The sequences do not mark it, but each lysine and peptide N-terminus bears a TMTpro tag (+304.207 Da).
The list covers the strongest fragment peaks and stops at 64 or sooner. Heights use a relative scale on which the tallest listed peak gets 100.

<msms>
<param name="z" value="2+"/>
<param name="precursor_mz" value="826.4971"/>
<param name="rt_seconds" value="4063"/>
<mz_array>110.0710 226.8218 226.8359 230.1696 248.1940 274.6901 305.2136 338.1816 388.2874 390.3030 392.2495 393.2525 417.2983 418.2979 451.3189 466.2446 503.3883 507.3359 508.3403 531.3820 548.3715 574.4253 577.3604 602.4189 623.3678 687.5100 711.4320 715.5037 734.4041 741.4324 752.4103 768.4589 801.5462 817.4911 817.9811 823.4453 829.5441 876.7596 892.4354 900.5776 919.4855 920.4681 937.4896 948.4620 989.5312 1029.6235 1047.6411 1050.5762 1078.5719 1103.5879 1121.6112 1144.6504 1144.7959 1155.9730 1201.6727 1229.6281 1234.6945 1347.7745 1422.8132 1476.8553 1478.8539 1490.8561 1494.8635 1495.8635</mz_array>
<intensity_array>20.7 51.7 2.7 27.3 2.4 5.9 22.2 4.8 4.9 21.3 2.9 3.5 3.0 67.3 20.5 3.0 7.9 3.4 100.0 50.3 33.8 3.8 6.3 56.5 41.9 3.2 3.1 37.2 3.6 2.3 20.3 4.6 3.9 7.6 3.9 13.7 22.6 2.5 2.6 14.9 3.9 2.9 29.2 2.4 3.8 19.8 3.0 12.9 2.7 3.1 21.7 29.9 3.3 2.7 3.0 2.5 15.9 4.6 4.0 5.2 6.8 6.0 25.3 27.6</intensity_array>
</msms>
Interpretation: LIAINAEN[+0.9840]GK
How sure: 99%
Modifications: deamidation on N8; Monoisotopic mass: 1650.9802 Da; Explained intensity: 69%; Bonds covered: 9 of 9; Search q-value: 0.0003; Observed mass: 1650.980 Da; Order taken from the database: none
Fragment assignments: 305.21 [intact tag]; 390.30 [a1]; 418.30 [b1]; 451.32 [y1]; 503.39 [a2]; 508.34 [y2]; 531.38 [b2]; 574.43 [a3]; 602.42 [b3]; 623.37 [y3]; 687.51 [a4]; 715.50 [b4]; 734.40 [y4-H2O]; 752.41 [y4]; 801.55 [a5]; 817.49 [p-H2O++]; 817.98 [p-NH3++]; 823.45 [y5]; 829.54 [b5]; 900.58 [b6]; 919.49 [y6-H2O]; 920.47 [y6-NH3]; 937.49 [y6]; 1029.62 [b7]; 1050.58 [y7]; 1121.61 [y8]; 1144.65 [b8]; 1201.67 [b9]; 1234.69 [y9]

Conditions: The digesting enzyme was trypsin. MS/MS acquired on Orbitrap Fusion Lumos.